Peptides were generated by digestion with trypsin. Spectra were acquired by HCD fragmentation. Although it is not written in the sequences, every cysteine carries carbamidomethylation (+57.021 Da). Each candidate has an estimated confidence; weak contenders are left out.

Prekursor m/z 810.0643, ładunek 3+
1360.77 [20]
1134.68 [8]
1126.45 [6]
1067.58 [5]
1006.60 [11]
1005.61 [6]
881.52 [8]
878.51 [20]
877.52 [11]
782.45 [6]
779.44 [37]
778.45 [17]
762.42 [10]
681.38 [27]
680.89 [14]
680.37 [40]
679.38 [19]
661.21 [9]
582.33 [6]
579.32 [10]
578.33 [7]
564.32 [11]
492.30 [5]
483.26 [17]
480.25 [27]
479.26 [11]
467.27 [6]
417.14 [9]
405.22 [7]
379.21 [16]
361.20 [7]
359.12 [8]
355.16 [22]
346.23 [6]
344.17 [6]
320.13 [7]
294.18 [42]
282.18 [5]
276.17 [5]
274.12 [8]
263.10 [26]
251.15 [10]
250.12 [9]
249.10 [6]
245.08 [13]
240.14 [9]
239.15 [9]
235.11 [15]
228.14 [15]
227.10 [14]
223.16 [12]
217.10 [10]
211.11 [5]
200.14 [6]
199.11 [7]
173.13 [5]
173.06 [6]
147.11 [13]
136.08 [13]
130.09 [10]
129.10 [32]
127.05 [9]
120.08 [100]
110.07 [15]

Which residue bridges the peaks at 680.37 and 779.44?
They sit 99.07 apart, and that matches valine (V) (residue mass 99.07).

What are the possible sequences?
GDFDENLNYPEQKVVTVGQ(deam)FK - 95%; alternatively GDFDENLNYPEQ(deam)KVVTVGQFK - 5%
Positional isomers that this scan does not fully resolve.

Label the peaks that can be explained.
  147.11 y1
  294.18 y2
  480.25 y4
  579.32 y5
  680.37 y6
  779.44 y7
  878.51 y8
  1006.60 y9
  1134.68 y10
  1360.77 y12
  680.89 y12 2+
  762.42 y13 2+
  173.06 b2
  320.13 b3
  129.10 y1-H2O
  130.09 y1-NH3
  276.17 y2-H2O
  405.22 y3-H2O
  417.14 b4-H2O
  661.21 b6-NH3
  199.11 internal-PE-CO
  200.14 internal-NL-CO
  227.10 internal-PE
  228.14 internal-NL
  235.11 internal-DF-CO
  263.10 internal-DF
  355.16 internal-PEQ
  359.12 internal-DEN
  483.26 internal-PEQK
  582.33 internal-PEQKV
  120.08 immonium F
  136.08 immonium Y

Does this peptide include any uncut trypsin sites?
The peptide has 1, after K13.

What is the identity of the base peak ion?
It is immonium F at m/z 120.08: the immonium ion of phenylalanine.

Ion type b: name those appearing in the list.
b2 and b3.

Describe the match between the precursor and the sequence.
Computed m/z 810.0604, giving +4.8 ppm error.